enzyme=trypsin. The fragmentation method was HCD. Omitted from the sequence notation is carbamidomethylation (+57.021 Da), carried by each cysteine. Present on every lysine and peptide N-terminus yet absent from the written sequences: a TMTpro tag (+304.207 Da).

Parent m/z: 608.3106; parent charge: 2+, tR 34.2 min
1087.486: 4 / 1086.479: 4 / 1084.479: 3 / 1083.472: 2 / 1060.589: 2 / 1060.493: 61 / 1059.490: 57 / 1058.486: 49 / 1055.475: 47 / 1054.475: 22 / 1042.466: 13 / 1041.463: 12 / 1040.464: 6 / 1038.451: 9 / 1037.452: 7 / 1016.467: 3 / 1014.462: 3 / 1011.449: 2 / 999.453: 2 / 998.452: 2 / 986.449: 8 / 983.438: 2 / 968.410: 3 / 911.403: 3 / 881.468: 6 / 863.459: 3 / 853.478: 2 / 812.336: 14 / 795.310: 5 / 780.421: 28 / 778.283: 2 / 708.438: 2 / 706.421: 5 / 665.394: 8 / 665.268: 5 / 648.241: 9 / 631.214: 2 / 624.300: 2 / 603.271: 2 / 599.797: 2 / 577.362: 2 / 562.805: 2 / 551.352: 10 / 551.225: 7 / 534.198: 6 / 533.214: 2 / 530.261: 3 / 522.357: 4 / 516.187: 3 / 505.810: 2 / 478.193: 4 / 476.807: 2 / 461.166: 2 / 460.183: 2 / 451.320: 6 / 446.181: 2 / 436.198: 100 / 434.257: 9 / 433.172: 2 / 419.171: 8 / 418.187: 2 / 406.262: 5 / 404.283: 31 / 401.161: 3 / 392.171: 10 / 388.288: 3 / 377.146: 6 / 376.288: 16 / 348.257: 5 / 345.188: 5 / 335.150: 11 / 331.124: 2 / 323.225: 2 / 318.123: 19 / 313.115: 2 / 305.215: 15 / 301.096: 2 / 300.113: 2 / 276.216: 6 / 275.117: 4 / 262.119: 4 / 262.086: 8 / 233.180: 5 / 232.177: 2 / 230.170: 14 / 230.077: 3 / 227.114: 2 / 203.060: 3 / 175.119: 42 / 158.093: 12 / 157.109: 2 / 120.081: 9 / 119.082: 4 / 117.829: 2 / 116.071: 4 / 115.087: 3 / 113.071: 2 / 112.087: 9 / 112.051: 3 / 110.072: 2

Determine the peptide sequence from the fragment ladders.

For precursor m/z 608.3106 and charge 2+: neutral mass 1214.607 Da.

In the y series, reading runs from the C-terminus and begins at water plus a proton (19.018):
y1 175.119: +156.101 = R
y2 335.150: +160.031 = C(+57.02)
y3 436.198: +101.048 = T
y4 551.225: +115.027 = D
y5 665.268: +114.043 = N
y6 812.336: +147.068 = F
The whole peptide (MH+) lies 403.28 above the last y ion, matching V with the terminal +304.21

b series, read from the N-terminus, starting from a proton (1.007):
b1 404.283: +403.276 = V with the terminal +304.21
b2 551.352: +147.069 = F
b3 665.394: +114.042 = N
b4 780.421: +115.027 = D
b5 881.468: +101.047 = T
Final b -> MH+ less water: 316.14 = a gap that fits C(+57.02) + R (order open)

Calculated mass 1214.604 Da; matched peptide VFNDTCR.

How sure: confident, 99%
Marked peaks: R-NH3 immonium at 112.09 | F immonium at 120.08 | y1-H2O at 157.11 | y1-NH3 at 158.09 | y1 at 175.12 | int(ND) at 230.08 | int(TC) at 262.09 | int(FN) at 262.12 | intact tag at 305.22 | int(NDT-H2O) at 313.12 | y2-NH3 at 318.12 | int(NDT) at 331.12 | y2 at 335.15 | a1 at 376.29 | int(FND) at 377.15 | b1 at 404.28 | y3-H2O at 418.19 | y3-NH3 at 419.17 | y3 at 436.20 | int(FNDT) at 478.19 | y4-H2O at 533.21 | y4-NH3 at 534.20 | y4 at 551.23 | b2 at 551.35 | precursor-NH3++ at 599.80 | y5-NH3 at 648.24 | y5 at 665.27 | b3 at 665.39 | b4 at 780.42 | y6-NH3 at 795.31 | y6 at 812.34 | a5 at 853.48 | b5-H2O at 863.46 | b5 at 881.47